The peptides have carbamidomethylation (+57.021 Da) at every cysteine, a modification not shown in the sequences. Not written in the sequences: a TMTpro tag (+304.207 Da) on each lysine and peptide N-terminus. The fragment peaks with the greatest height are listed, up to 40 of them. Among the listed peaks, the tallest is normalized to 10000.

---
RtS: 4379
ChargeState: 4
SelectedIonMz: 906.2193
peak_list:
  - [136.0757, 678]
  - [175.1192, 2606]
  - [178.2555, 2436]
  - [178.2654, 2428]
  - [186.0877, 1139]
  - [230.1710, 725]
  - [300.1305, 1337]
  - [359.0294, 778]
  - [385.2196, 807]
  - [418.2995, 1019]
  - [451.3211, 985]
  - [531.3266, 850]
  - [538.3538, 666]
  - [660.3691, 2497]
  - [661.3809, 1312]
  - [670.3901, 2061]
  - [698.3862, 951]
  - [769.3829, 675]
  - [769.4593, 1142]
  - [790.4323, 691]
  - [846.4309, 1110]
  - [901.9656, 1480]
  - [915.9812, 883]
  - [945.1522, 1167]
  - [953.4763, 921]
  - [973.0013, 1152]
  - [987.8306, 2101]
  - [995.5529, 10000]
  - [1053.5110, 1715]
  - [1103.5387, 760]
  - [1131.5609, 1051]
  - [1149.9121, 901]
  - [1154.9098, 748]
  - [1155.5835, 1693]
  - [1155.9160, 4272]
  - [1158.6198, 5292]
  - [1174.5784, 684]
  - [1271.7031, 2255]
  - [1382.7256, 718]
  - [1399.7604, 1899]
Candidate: LQDETNLRLEAENNLAAYRQEADEATLAR
Probability correct: 0.90
Modified residues: only the fixed ones
Molecular formula: C146[13C]7H250N44[15N]2O55
Precursor mass error: +3.5 ppm
Share of listed intensity explained: 32%
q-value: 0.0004
Taxon: Mus musculus
Ion assignments: y1 = 175.1192, y5 = 531.3266, y6 = 660.3691, y8 = 846.4309, y10 = 1103.5387, y17++ = 953.4763, y19++ = 1053.5110, y21++ = 1174.5784, y26+++ = 987.8306, b1 = 418.2995, b3 = 661.3809, b4 = 790.4323, b13++ = 915.9812, b14++ = 973.0013, b28+++ = 1149.9121, precursor-NH3++++ = 901.9656, immonium Y = 136.0757

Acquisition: Sample from Mus musculus. Recorded for this sample: material: heart. Digestion was done with trypsin. Which instrument and fragmentation? Orbitrap Fusion Lumos and HCD.